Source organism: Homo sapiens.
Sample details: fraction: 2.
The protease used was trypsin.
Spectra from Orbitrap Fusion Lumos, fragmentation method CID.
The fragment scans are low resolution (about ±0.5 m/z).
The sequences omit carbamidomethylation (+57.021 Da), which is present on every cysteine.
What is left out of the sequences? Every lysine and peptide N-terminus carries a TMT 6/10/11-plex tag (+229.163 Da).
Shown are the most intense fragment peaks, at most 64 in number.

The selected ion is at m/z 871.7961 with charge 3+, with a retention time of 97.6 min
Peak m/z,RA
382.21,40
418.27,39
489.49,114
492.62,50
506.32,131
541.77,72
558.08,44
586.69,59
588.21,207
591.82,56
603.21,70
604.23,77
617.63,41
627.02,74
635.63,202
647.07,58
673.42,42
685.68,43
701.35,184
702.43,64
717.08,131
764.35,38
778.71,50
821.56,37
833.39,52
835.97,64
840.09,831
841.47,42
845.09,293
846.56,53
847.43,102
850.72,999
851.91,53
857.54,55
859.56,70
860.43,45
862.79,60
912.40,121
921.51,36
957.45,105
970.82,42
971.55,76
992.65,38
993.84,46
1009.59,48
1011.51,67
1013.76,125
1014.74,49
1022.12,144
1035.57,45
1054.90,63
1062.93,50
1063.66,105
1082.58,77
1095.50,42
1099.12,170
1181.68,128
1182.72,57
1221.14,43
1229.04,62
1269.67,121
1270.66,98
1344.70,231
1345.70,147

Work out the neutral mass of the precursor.
The neutral mass is 2612.366 Da, from (m/z − 1.00728) × 3.

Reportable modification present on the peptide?
Yes, report oxidation on M15.

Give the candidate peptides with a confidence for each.
1. NEDIPNVAVYPHNGM(+15.99)IDLK, probability 0.99

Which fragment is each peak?
489.49 is y2, 506.32 is b7^2, 588.21 is b3, 604.23 is y3, 635.63 is y9^2, 701.35 is b4, 702.43 is b4 13C, 717.08 is y10^2, 846.56 is y5-18, 847.43 is y5-17 or b13^2, 912.40 is b6, 921.51 is y6, 957.45 is y15^2, 1011.51 is b7, 1013.76 is y16^2, 1035.57 is y7, 1082.58 is b8, 1181.68 is b9, 1182.72 is b9 13C, 1269.67 is y9, 1270.66 is y9 13C, 1344.70 is b10, 1345.70 is b10 13C

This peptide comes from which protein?
Sodium/potassium-transporting ATPase subunit beta-3 (ATP1B3, P54709), residues 195 to 213.